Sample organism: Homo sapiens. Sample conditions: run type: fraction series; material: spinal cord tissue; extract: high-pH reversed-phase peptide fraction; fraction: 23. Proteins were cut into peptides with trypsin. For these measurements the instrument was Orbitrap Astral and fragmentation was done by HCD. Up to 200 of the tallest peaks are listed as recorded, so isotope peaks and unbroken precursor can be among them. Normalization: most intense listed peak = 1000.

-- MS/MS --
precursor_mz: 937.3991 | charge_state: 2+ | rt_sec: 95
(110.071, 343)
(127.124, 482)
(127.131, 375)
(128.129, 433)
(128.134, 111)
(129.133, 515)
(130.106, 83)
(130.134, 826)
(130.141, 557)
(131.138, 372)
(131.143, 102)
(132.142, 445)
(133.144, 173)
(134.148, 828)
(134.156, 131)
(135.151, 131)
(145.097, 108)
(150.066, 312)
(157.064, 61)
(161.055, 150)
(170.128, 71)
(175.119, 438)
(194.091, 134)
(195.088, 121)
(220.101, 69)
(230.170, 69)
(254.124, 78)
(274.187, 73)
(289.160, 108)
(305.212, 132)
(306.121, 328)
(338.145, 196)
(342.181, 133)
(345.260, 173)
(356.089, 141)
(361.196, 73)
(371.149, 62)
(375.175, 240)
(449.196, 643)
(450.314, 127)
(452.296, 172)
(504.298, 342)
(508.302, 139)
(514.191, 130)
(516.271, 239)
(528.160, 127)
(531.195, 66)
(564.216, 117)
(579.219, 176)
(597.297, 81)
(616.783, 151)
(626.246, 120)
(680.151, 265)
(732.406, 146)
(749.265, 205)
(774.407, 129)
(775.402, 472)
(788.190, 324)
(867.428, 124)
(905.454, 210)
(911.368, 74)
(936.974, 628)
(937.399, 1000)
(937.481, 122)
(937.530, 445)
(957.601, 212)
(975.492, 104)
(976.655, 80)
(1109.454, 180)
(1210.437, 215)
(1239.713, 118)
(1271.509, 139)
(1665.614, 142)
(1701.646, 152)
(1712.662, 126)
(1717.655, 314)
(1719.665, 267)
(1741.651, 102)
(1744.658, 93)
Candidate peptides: {"(+304.21)-EGNC(+57.02)SGC(+57.02)IQDC(+57.02)NR": "very likely, 90%"}
Modified residues: a TMTpro tag on the N-terminus, carbamidomethylation on C4, carbamidomethylation on C7 and carbamidomethylation on C11
Precursor mass error: -0.1 ppm
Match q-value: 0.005
Source protein: Sperm-associated antigen 1 (SPAG1, Q07617)
Location: 500-512
Taxon: Homo sapiens
Neutral mass: 1872.784 Da
Stretches of unproven order: E1-C4, S5-Q9
Matched peaks: 937.40 -> prec++, 134.15 -> tag reporter, 130.13 -> tag reporter, 449.20 -> y3+, 130.14 -> tag reporter, 129.13 -> tag reporter, 127.12 -> tag reporter, 132.14 -> tag reporter, 175.12 -> y1+, 128.13 -> tag reporter, 127.13 -> tag reporter, 131.14 -> tag reporter, 1109.45 -> y9+, 133.14 -> tag reporter, 305.21 -> tag ion, 135.15 -> tag reporter, 134.16 -> tag reporter, 626.25 -> y10-H2O++, 564.22 -> y4+, 128.13 -> tag reporter, 289.16 -> y2+, 131.14 -> tag reporter